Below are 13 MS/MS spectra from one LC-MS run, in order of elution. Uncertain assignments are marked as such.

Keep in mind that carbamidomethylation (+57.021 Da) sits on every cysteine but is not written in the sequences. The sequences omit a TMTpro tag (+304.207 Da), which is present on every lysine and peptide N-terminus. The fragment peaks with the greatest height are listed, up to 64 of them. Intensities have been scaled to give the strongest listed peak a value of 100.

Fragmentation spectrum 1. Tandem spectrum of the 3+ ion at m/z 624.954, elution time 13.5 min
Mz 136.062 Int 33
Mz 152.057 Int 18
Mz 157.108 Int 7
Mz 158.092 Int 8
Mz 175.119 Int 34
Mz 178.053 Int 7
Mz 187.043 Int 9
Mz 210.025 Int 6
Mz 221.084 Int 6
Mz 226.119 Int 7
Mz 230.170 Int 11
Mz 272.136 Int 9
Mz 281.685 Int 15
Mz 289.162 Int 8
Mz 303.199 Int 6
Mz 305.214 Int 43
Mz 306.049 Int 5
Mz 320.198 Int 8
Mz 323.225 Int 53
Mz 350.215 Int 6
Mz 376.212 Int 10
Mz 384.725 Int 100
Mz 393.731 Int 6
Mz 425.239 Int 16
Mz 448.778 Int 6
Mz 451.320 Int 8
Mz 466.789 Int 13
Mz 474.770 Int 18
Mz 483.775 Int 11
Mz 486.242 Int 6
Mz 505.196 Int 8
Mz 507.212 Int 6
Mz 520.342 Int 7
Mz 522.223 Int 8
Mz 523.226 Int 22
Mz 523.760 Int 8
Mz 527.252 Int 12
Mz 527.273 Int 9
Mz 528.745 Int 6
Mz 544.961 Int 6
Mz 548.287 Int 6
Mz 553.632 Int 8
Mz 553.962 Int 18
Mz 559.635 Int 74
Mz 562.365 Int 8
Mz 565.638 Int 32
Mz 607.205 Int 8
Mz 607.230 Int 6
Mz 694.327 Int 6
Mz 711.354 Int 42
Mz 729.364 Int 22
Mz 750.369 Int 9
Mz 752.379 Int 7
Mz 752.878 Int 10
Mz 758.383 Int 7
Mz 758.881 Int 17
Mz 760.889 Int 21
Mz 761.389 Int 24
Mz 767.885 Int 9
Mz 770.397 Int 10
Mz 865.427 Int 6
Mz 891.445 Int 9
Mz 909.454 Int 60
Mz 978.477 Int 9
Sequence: not identified

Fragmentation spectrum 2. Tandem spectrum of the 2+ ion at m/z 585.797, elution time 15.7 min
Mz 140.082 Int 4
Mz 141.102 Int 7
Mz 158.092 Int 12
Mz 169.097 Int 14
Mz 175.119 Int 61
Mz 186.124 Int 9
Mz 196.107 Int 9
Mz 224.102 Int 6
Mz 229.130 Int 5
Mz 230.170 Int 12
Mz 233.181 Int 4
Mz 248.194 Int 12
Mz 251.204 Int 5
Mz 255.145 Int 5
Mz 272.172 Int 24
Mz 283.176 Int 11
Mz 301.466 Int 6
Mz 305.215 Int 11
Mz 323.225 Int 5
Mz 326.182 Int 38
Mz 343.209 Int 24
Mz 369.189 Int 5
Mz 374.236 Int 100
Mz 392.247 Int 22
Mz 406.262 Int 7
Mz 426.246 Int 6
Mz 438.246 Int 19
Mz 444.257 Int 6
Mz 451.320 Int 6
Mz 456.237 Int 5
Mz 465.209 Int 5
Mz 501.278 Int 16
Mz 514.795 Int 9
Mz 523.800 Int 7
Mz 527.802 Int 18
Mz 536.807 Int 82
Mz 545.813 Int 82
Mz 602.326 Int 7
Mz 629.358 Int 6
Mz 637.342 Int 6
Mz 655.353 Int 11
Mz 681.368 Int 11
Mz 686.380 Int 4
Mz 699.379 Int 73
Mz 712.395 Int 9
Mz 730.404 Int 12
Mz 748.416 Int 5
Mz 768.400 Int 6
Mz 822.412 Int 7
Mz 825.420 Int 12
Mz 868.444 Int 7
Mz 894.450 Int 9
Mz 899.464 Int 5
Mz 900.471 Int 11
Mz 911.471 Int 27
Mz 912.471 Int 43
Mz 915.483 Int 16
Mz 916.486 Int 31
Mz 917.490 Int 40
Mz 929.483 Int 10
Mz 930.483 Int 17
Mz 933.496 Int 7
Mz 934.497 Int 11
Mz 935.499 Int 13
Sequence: S(ph)PTGTPAR [0.98]
Peak labels: 158.092 [y1-NH3], 175.119 [y1], 229.130 [y2-NH3], 305.215 [cleaved tag], 326.182 [y3-NH3], 343.209 [y3], 426.246 [y4-H2O], 444.257 [y4], 501.278 [y5], 536.807 [p-H3PO4^2+], 602.326 [y6], 629.358 [b4-H3PO4], 681.368 [y7-H2O], 699.379 [y7], 730.404 [b5-H3PO4]

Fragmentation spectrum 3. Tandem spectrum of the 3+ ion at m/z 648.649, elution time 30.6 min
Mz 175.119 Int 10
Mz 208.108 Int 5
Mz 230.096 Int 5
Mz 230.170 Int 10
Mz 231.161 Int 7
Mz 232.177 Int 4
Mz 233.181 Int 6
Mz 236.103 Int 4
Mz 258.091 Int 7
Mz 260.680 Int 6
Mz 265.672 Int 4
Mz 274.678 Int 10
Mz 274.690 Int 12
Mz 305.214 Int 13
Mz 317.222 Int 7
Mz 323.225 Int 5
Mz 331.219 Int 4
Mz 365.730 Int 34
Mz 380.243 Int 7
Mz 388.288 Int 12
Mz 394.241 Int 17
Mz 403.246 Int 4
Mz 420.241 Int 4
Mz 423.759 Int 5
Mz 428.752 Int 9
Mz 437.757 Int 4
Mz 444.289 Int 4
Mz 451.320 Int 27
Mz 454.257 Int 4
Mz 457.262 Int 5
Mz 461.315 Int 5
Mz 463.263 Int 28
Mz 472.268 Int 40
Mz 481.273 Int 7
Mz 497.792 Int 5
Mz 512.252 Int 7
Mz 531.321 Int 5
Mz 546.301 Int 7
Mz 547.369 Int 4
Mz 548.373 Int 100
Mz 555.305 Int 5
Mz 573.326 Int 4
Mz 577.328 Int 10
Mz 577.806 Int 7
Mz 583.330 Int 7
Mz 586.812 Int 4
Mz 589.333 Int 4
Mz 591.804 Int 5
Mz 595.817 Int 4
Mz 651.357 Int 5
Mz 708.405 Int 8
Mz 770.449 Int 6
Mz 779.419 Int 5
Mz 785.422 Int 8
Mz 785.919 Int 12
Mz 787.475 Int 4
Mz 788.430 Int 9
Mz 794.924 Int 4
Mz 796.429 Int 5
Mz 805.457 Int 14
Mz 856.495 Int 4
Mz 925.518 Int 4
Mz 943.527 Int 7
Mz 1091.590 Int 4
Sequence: RSLS(ph)GSS(ph)PCPK [0.95]
Peak labels: 230.096 [PC-CO internal], 231.161 [b1^2+], 258.091 [PC internal], 265.672 [b2-H2O^2+], 274.678 [b2^2+], 274.690 [y2^2+], 305.214 [cleaved tag], 331.219 [b3^2+], 365.730 [b4-H3PO4^2+], 394.241 [b5-H3PO4^2+], 437.757 [b6-H3PO4^2+], 451.320 [y1], 461.315 [b1], 531.321 [b2-NH3], 548.373 [y2], 708.405 [y3], 787.475 [b5-H3PO4], 788.430 [y4-NH3], 805.457 [y4]

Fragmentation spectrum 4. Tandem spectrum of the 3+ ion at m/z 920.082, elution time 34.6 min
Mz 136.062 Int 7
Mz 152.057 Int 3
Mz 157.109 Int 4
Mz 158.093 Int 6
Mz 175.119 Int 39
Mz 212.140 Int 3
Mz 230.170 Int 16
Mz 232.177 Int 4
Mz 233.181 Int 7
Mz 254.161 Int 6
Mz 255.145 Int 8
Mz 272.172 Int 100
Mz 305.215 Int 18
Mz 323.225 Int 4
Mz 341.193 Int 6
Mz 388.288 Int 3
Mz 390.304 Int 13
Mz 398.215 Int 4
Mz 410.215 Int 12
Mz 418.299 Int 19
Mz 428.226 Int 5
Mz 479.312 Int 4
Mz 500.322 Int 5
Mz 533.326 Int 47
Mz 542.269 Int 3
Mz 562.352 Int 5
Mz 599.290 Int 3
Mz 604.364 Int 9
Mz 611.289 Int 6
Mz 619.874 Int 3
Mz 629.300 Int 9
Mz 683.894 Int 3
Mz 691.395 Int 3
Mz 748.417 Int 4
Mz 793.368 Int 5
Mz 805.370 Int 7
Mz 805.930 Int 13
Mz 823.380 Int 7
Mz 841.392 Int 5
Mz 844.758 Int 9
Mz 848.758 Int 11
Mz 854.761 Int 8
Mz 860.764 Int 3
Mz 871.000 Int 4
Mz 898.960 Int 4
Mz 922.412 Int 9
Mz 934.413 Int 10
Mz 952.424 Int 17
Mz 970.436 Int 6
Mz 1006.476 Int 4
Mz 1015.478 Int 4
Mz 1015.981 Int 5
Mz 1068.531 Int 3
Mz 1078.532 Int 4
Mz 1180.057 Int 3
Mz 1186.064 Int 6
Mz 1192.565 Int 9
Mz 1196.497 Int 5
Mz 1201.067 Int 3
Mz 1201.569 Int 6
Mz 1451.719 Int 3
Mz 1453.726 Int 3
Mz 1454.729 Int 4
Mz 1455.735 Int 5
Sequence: no peptide assigned

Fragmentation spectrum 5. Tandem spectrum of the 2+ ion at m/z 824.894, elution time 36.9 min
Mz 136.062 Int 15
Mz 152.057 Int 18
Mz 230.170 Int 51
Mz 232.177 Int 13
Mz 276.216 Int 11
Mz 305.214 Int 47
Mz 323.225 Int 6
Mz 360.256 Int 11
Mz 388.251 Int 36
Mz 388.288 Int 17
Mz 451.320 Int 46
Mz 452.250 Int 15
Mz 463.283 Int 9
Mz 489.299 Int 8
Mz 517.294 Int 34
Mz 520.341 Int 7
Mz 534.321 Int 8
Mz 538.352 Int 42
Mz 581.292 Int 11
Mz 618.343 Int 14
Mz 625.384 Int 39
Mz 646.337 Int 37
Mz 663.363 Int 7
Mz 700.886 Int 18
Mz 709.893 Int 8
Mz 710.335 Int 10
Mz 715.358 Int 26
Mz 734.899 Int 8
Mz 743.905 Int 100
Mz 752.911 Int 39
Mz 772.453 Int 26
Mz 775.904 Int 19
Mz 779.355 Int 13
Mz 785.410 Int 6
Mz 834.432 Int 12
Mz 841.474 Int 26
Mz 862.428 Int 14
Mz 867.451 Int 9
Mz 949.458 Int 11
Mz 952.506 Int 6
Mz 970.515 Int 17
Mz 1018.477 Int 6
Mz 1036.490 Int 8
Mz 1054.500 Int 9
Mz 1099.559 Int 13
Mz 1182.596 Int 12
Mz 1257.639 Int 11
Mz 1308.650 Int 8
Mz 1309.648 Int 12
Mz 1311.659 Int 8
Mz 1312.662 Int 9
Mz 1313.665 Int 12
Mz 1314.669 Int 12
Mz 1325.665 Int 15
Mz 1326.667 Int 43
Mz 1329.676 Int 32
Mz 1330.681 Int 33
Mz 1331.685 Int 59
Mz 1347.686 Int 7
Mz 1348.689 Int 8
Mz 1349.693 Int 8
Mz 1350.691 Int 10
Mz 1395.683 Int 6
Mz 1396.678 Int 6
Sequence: M(ox)EES(ph)FSSK [0.99]
Peak labels: 305.214 [cleaved tag], 451.320 [y1], 452.250 [b1], 517.294 [b2-CH4SO], 520.341 [y2-H2O], 538.352 [y2], 581.292 [b2], 625.384 [y3], 646.337 [b3-CH4SO], 710.335 [b3], 772.453 [y4], 775.904 [p-H3PO4^2+], 779.355 [b4-H3PO4], 841.474 [y5-H3PO4], 970.515 [y6-H3PO4], 1099.559 [y7-H3PO4]

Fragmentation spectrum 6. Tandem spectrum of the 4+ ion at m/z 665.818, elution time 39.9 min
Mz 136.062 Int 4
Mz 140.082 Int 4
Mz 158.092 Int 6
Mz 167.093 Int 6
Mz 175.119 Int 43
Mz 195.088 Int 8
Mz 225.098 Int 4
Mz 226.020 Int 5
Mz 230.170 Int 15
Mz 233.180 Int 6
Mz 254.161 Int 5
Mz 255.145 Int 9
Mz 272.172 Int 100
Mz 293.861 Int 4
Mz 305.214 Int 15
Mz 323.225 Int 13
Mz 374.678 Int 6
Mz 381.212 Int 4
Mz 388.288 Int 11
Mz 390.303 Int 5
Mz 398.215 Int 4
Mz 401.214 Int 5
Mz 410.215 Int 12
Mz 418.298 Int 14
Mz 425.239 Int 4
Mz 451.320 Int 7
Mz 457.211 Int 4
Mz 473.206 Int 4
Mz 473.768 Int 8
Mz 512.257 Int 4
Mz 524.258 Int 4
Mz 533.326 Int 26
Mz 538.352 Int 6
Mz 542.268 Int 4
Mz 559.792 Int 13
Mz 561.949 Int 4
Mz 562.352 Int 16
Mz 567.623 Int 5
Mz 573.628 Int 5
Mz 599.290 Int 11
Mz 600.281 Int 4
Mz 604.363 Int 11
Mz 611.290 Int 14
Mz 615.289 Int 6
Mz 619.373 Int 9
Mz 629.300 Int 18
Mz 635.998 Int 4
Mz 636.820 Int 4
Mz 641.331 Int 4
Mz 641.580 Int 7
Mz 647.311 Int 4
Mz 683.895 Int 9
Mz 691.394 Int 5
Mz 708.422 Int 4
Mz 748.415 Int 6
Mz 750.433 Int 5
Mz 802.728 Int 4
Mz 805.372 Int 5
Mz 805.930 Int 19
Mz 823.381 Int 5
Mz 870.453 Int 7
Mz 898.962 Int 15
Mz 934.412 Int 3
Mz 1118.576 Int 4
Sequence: IDASKNEEDEGHSNSS(ph)PR [0.95]
Peak labels: 158.092 [y1-NH3], 167.093 [GH-CO internal], 175.119 [y1], 195.088 [GH internal], 225.098 [HS internal], 254.161 [y2-H2O], 255.145 [y2-NH3], 272.172 [y2], 305.214 [cleaved tag], 390.303 [a1], 418.298 [b1], 533.326 [b2], 542.268 [y5-H3PO4], 562.352 [b5^2+], 604.363 [b3], 619.373 [b6^2+], 629.300 [y6-H3PO4], 683.895 [b7^2+], 691.394 [b4], 748.415 [b8^2+], 805.930 [b9^2+], 823.381 [y8-H3PO4], 870.453 [b10^2+], 898.962 [b11^2+]

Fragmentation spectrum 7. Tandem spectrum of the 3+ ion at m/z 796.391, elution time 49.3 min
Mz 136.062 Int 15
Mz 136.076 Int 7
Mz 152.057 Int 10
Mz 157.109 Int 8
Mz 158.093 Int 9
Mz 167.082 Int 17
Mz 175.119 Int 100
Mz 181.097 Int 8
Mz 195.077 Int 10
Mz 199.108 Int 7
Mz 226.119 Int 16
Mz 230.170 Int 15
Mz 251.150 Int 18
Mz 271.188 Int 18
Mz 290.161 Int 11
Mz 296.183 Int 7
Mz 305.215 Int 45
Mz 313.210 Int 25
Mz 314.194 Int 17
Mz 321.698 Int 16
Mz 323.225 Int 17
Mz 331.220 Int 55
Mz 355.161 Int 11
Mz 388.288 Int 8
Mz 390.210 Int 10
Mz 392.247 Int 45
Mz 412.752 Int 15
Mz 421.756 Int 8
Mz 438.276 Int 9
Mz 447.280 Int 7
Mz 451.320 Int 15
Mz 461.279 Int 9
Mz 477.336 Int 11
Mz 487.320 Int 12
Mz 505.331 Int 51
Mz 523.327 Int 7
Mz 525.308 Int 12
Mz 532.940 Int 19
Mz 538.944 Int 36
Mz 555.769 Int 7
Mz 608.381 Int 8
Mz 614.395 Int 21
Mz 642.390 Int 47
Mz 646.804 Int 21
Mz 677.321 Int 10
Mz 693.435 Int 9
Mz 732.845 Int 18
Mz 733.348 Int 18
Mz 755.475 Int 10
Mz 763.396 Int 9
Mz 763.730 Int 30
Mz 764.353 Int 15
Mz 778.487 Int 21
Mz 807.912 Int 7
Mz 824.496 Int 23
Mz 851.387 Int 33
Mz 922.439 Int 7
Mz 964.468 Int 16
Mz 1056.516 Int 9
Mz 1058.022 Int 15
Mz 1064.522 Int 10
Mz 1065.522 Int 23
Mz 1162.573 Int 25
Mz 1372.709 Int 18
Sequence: no confident match

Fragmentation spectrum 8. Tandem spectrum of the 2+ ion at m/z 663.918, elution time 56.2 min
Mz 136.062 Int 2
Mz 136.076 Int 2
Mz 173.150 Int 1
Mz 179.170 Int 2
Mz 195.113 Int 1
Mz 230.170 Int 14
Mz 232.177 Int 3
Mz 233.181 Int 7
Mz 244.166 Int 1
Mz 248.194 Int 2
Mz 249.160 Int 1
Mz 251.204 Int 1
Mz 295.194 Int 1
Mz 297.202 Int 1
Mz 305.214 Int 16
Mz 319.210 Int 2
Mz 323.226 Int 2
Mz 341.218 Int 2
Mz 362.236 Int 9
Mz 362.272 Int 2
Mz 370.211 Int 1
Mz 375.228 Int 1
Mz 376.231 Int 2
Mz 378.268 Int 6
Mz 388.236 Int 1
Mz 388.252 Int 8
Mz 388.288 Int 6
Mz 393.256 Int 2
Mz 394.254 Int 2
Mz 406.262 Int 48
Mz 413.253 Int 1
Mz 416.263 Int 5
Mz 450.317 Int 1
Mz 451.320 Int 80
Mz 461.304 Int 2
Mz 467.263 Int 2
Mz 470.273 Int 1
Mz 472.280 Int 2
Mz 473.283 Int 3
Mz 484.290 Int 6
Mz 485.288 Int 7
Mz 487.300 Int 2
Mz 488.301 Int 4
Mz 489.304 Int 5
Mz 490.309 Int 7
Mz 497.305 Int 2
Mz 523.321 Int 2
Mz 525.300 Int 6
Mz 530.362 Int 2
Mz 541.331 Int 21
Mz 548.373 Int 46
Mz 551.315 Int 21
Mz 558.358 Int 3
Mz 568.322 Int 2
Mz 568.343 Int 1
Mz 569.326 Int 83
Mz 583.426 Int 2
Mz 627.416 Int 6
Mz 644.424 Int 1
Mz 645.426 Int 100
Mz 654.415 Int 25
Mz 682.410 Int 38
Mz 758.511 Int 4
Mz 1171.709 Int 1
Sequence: no peptide assigned

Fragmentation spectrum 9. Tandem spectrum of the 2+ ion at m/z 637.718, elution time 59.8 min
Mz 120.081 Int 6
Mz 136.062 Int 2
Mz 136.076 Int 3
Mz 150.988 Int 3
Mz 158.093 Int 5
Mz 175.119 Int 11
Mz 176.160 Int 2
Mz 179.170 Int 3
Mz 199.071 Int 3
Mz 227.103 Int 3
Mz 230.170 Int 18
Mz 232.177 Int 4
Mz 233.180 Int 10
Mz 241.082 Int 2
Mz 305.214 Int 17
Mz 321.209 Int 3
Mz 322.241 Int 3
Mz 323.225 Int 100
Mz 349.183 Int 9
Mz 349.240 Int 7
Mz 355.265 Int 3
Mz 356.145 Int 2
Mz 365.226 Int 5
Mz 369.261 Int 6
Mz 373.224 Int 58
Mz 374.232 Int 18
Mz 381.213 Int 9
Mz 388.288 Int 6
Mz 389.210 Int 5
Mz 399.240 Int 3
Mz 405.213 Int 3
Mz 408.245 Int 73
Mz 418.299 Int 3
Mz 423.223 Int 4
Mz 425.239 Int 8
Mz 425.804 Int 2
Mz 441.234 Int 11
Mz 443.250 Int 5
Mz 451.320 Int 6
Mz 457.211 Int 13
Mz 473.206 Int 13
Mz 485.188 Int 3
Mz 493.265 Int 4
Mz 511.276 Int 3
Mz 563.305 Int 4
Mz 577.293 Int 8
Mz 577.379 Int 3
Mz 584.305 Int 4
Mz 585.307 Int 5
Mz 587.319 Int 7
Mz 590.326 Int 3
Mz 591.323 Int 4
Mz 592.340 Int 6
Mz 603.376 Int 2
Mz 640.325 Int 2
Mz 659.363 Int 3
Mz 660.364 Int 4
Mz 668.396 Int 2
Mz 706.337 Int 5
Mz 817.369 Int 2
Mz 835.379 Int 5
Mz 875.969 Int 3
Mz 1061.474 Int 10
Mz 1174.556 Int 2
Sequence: not identified

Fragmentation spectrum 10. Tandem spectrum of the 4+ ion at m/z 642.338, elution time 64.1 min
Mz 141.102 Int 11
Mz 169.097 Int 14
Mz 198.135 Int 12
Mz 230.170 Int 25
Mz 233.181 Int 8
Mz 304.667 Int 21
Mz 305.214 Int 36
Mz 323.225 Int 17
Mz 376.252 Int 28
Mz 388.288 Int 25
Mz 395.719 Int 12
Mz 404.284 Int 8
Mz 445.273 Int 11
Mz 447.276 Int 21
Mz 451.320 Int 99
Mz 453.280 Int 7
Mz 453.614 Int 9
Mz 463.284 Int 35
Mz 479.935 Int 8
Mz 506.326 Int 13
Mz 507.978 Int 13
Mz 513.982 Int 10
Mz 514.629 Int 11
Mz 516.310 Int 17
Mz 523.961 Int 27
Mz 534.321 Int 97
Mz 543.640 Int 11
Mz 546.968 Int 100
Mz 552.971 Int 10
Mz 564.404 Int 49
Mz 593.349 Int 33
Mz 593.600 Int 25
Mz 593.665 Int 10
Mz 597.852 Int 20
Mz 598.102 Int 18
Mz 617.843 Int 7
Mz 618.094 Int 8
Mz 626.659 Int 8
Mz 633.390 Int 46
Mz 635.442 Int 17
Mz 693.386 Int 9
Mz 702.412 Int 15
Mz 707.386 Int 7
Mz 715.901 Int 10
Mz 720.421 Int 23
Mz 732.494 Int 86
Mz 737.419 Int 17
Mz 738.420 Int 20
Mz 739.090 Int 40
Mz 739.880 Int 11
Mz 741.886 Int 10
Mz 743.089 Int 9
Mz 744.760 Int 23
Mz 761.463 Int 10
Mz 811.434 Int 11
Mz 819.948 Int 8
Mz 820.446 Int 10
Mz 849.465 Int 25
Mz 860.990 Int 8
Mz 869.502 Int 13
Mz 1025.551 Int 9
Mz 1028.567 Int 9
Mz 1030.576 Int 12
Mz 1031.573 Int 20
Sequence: none found

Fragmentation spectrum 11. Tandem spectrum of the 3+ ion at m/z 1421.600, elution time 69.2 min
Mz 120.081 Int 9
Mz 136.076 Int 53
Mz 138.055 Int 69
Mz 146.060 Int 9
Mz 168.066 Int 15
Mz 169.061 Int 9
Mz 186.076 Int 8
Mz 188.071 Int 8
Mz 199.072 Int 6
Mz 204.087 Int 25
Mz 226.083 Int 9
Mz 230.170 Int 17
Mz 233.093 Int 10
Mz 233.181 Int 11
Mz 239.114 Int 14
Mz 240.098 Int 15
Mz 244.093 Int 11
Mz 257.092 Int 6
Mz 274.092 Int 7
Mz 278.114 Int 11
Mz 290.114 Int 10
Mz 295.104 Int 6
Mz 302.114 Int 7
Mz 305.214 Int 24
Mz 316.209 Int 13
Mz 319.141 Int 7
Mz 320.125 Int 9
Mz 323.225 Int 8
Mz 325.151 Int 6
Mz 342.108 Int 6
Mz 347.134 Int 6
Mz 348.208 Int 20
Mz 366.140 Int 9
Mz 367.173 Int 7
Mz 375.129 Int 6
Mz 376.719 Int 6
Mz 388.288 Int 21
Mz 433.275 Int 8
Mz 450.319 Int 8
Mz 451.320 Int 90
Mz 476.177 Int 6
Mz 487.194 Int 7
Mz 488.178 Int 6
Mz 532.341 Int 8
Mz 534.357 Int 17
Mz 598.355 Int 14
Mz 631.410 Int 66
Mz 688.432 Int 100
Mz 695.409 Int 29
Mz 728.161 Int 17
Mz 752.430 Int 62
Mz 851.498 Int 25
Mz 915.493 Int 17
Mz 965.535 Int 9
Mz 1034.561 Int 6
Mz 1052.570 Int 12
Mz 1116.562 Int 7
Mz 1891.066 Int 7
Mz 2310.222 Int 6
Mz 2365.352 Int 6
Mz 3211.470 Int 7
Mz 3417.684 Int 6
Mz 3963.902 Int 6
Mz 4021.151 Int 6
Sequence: unassigned

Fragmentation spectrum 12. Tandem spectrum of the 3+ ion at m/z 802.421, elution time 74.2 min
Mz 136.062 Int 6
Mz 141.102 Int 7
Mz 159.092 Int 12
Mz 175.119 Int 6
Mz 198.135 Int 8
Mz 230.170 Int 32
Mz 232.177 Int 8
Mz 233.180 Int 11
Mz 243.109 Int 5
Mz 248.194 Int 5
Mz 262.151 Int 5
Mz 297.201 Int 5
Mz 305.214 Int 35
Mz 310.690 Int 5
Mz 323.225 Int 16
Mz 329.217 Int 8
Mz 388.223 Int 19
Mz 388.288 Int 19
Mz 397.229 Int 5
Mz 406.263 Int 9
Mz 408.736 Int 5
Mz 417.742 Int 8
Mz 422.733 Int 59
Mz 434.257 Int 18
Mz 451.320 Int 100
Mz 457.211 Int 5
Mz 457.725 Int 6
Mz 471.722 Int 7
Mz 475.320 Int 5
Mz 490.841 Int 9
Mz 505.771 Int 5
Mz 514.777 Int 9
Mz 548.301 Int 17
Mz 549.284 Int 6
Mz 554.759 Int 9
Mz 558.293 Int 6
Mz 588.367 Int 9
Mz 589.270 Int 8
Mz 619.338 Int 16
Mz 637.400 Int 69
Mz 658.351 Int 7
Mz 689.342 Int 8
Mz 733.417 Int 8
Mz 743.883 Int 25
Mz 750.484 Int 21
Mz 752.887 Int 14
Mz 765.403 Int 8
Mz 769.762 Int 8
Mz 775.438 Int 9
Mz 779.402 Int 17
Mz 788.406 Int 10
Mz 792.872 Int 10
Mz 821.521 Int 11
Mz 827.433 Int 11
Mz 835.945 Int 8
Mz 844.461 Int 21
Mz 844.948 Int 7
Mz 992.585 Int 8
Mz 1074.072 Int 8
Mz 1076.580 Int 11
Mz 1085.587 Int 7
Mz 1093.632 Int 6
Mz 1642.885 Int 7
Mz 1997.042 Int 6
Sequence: ENARS(ph)PSSVTGNALWK [0.99]
Peak labels: 159.092 [immonium W], 243.109 [GNA internal], 305.214 [cleaved tag], 310.690 [y2-NH3^2+], 388.223 [b4^2+], 406.263 [a1], 422.733 [b5-H3PO4^2+], 434.257 [b1], 451.320 [y1], 471.722 [b5^2+], 514.777 [b7-H3PO4^2+], 548.301 [b2], 554.759 [b7-H2O^2+], 558.293 [b8-H3PO4^2+], 619.338 [b3], 637.400 [y2], 658.351 [b10-H3PO4^2+], 743.883 [b12-H3PO4^2+], 750.484 [y3], 769.762 [p-H3PO4^3+], 775.438 [b4], 779.402 [b13-H3PO4^2+], 792.872 [b12^2+], 821.521 [y4], 835.945 [b14-H3PO4^2+], 844.461 [b5-H3PO4], 992.585 [y6], 1093.632 [y7]

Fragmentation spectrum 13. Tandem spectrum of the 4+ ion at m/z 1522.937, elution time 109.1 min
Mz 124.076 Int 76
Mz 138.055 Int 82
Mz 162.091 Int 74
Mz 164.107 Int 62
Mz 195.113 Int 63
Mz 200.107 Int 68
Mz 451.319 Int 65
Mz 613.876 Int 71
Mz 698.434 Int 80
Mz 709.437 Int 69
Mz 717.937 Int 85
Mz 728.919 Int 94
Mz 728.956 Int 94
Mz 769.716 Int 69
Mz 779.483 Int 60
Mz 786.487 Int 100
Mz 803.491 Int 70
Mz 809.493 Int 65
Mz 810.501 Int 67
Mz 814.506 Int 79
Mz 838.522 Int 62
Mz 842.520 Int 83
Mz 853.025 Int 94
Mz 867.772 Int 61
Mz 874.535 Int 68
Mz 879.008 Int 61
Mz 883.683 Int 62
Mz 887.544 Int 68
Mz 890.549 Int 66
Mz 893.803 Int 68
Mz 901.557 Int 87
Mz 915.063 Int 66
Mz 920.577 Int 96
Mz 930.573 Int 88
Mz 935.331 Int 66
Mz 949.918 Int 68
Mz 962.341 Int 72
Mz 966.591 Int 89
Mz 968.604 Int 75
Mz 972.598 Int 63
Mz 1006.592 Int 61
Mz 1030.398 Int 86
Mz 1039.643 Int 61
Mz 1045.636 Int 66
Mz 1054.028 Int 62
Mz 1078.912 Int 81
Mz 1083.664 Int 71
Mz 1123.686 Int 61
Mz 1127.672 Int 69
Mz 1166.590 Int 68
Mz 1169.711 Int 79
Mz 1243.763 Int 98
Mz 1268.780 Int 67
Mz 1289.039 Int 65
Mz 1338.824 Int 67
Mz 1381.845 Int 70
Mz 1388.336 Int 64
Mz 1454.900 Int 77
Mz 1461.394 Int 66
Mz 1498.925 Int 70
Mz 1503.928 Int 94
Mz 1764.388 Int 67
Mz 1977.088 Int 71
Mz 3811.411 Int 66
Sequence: unknown

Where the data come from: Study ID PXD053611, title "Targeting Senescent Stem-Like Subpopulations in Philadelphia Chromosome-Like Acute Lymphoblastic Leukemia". The sample derives from Mus musculus. Sample details: run type: fraction series; material: leukemia cells from xenograft; health: CRLF2-rearranged Ph-like B-cell acute lymphoblastic leukemia; treatment: ruxolitinib in vivo; extract: TiO2 phosphopeptide enrichment; mixed channels: ruxolitinib 0, 3, 7, 28, 56 days in two xenograft models; fraction: 20. Peptides were produced with trypsin as the protease. MS/MS on Q Exactive HF, fragmentation by HCD.